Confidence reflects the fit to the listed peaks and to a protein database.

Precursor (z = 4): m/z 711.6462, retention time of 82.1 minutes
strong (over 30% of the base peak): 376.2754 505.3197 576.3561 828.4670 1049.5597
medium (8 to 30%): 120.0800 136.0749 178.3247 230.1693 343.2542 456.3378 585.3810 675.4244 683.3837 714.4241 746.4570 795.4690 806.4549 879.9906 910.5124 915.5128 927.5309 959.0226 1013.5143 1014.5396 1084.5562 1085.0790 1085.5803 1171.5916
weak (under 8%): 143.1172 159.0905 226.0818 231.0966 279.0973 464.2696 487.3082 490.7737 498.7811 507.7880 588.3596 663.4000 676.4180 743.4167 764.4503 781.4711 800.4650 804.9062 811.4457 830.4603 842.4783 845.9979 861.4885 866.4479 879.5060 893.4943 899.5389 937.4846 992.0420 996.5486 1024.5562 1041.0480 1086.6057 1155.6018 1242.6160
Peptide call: [+229.1629]-LLEENVSAFK[+229.1629]TEYDAVAEK[+229.1629] (99%)
Elemental formula: C120[13C]12H210N25[15N]3O40
Backbone bonds with an ion: 18 of 18
Protein match: Structural maintenance of chromosomes protein 4 (SMC4, Q9NTJ3)
Protein positions: 858-876
Organism: Homo sapiens
Neutral mass: 2842.556 Da
Labelled peaks: 120.0800: imm(F) | 136.0749: imm(Y) | 230.1693: tag ion | 231.0966: int. TE | 279.0973: int. YD | 343.2542: b1 | 376.2754: y1 | 456.3378: b2 | 487.3082: y2-H2O | 505.3197: y2 | 576.3561: y3 | 585.3810: b3 | 588.3596: int. K[+229.1629]TE | 663.4000: int. SAFK[+229.1629] | 675.4244: y4 | 714.4241: b4 | 746.4570: y5 | 795.4690: b10 2+ | 806.4549: y10 2+ | 811.4457: b5-NH3 | 828.4670: b5 | 845.9979: b11 2+ | 861.4885: y6 | 879.9906: y11 2+ | 899.5389: a6 | 910.5124: b12 2+ | 915.5128: y12 2+ | 927.5309: b6 | 959.0226: y13 2+ | 992.0420: b13 2+ | 996.5486: b7-H2O | 1024.5562: y7 | 1041.0480: b14-NH3 2+ | 1049.5597: b14 2+ | 1085.0790: b15 2+ | 1085.5803: b15 2+ iso1

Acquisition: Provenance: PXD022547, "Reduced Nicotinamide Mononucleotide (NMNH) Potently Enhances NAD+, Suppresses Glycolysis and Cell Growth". The sample was prepared from Homo sapiens. Protease used: trypsin. The peptide ions were fragmented by HCD; the mass spectrometer was Orbitrap Fusion Lumos.